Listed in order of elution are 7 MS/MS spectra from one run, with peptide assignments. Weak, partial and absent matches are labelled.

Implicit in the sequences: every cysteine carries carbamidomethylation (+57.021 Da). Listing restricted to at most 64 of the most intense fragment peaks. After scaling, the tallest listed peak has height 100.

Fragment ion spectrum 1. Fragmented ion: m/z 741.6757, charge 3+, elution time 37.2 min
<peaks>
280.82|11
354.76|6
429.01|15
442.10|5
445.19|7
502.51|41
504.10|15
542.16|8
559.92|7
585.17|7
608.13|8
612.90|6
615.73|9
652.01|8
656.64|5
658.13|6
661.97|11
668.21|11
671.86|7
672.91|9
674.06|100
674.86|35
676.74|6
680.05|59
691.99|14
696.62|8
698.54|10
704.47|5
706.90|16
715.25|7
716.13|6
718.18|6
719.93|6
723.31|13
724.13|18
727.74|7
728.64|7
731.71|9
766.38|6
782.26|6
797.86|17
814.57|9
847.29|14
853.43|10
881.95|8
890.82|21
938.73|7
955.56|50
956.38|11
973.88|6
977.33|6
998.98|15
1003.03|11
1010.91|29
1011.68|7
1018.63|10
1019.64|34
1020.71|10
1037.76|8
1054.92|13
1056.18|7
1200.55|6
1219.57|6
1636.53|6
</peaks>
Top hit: LAQESTMDTENDKQQLNEK as its M+1 isotope (90%)
Bonds covered: 10 of 18
Measured neutral mass: 2222.005 Da (M+1 peak)
Labelled peaks: 674.06 y11^2; 731.71 y12^2; 847.29 y14^2; 890.82 y15^2; 955.56 y16^2; 1019.64 y17^2; 680.05 y17^3; 1054.92 y18^2; 442.10 b4; 977.33 b9; 668.21 b12^2; 973.88 b17^2; 881.95 y15-18^2; 1010.91 y17-17^2 or y17-18^2

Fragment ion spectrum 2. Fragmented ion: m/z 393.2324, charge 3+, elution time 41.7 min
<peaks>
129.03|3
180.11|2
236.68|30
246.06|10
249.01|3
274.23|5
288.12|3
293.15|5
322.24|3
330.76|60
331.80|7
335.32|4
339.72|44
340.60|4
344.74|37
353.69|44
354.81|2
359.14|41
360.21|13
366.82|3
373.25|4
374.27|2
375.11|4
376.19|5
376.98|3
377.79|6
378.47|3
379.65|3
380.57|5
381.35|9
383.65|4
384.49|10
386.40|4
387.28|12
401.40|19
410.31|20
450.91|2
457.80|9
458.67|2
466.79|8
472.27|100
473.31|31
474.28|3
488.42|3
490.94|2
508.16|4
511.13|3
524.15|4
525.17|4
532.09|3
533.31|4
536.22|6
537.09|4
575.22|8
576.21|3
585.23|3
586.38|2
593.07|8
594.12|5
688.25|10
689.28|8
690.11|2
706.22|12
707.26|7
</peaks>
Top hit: EKGDYILIVK (90%)
Bonds covered: 4 of 9
Measured neutral mass: 1176.675 Da
Labelled peaks: 246.06 y2; 359.14 y3; 472.27 y4; 236.68 y4^2; 585.23 y5; 293.15 y5^2; 593.07 b5; 706.22 b6; 353.69 b6^2; 410.31 b7^2; 466.79 b8^2; 129.03 y1-18; 688.25 b6-18; 457.80 b8-18^2; 387.28 p-18^3; 360.21 y3 13C; 473.31 y4 13C; 707.26 b6 13C

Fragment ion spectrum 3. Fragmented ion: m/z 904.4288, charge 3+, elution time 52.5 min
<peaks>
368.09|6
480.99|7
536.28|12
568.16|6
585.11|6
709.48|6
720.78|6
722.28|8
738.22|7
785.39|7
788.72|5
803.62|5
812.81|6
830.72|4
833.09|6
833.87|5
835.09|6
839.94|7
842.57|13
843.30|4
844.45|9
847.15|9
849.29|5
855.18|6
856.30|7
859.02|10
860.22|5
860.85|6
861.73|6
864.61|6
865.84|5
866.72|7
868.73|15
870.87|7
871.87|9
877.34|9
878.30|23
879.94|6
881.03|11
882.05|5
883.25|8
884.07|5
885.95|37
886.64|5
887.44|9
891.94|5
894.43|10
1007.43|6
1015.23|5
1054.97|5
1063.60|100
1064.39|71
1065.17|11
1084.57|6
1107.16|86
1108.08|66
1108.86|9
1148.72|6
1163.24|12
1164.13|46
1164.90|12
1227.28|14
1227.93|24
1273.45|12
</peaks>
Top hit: no reliable match
Measured neutral mass: 2710.265 Da

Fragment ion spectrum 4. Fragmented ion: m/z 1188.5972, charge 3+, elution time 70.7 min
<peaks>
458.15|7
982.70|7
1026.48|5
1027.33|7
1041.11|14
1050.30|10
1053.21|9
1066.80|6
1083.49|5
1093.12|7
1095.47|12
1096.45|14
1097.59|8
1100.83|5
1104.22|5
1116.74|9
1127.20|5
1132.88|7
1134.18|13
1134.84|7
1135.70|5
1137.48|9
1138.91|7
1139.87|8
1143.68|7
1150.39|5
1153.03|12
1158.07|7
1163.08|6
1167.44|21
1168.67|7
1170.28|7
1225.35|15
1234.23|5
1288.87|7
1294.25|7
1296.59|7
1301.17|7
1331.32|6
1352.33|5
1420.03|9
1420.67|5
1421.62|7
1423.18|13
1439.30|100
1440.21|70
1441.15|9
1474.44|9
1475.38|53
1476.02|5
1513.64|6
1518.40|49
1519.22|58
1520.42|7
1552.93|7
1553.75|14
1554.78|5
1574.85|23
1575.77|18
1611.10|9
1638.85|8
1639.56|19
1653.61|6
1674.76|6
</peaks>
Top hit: NTAGAISAPSESTGTIICKDEYEAPTIVLDPTIK as its M+1 isotope (70%) / N[Deamidated]TAGAISAPSESTGTIICKDEYEAPTIVLDPTIK (15%)
Measured neutral mass: 3562.770 Da (M+1 peak)
Labelled peaks under the best match: 458.15 y4; 1096.45 y10; 1167.44 y11; 1296.59 y12; 1053.21 y18^2; 1518.40 y28^2; 1574.85 y29^2; 1050.30 y29^3; 1638.85 y31^2; 1116.74 y32^3; 1134.18 b22^2; 1234.23 b24^2; 1225.35 b24-18^2; 1439.30 y26^2 or b28^2; 1553.75 b30^2 or b17-18; 1097.59 y10 13C

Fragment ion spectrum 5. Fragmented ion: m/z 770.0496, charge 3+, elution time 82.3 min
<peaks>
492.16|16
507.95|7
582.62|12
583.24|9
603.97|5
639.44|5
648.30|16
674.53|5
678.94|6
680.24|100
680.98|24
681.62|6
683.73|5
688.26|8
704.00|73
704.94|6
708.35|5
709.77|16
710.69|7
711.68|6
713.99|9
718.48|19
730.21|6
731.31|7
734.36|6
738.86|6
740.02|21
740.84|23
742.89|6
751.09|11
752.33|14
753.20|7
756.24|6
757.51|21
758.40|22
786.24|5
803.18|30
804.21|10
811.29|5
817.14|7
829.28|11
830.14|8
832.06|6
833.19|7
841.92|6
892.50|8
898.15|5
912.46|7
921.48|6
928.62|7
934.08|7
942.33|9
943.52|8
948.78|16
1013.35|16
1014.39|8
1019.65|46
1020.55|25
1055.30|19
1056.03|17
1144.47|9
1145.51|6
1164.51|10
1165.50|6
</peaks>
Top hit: WVDTQ[Deamidated]VVLAMPYDTPVPGYR (50%)
Measured neutral mass: 2307.127 Da
Labelled peaks: 492.16 y4; 688.26 y6; 1164.51 y10; 582.62 y10^2; 648.30 y11^2; 683.73 y12^2; 740.84 y13^2; 730.21 b6; 829.28 b7; 942.33 b8; 1013.35 b9; 1144.47 b10; 1014.39 b9 13C; 1145.51 b10 13C; 1165.50 y10 13C

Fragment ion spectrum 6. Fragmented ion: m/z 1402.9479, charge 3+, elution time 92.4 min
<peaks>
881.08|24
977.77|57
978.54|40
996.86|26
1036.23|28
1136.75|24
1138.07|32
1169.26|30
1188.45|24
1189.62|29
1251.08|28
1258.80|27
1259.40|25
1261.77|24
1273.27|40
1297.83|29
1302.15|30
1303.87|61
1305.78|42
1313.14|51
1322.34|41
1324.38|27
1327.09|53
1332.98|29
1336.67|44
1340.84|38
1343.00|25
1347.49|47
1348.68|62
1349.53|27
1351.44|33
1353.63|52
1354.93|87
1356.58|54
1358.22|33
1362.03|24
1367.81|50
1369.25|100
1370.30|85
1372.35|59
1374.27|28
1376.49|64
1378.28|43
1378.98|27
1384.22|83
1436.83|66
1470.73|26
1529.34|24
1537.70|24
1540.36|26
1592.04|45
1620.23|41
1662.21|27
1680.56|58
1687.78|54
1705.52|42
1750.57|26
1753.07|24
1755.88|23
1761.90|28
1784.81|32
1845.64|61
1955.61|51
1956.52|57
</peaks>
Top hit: HCGYLALVTSLSCGADWVFIPECPPDDDWEEHLCR as its M+2 isotope (60%)
Measured neutral mass: 4205.822 Da (M+2 peak)
Labelled peaks: 1259.40 y9; 1372.35 y22^2; 1367.81 b24^2

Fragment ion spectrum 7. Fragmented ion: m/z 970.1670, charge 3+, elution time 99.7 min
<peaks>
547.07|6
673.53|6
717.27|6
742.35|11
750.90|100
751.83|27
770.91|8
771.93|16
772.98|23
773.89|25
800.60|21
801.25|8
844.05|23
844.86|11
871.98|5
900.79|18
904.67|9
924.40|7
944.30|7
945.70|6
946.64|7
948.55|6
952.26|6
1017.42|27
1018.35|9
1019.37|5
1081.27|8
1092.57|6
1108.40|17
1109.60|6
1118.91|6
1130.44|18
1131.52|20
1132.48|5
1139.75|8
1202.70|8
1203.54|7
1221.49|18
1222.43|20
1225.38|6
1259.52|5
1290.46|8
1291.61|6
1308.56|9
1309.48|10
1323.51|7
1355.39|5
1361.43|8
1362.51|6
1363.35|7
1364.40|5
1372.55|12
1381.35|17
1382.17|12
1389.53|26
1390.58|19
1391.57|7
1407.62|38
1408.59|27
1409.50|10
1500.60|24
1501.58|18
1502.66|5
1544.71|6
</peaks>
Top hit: GLYGINEDVFLSVPCILGQN[Deamidated]GISDVVK as its M+1 isotope (90%)
Bonds covered: 11 of 26
Measured neutral mass: 2907.479 Da (M+1 peak)
Labelled peaks: 547.07 y5; 717.27 y7; 1017.42 y10; 1130.44 y11; 1500.60 y14; 750.90 y14^2; 800.60 y15^2; 844.05 y16^2; 900.79 y17^2; 1202.70 y22^2; 1259.52 y23^2; 1108.40 b10; 1221.49 b11; 1308.56 b12; 1407.62 b13; 1381.35 b26^2; 944.30 b9-17; 1290.46 b12-18; 1018.35 y10 13C; 1408.59 b13 13C; 1501.58 y14 13C

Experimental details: Digested with trypsin. Peptides were fragmented with CID. Fragments were measured at unit resolution, so match them within 0.5 m/z.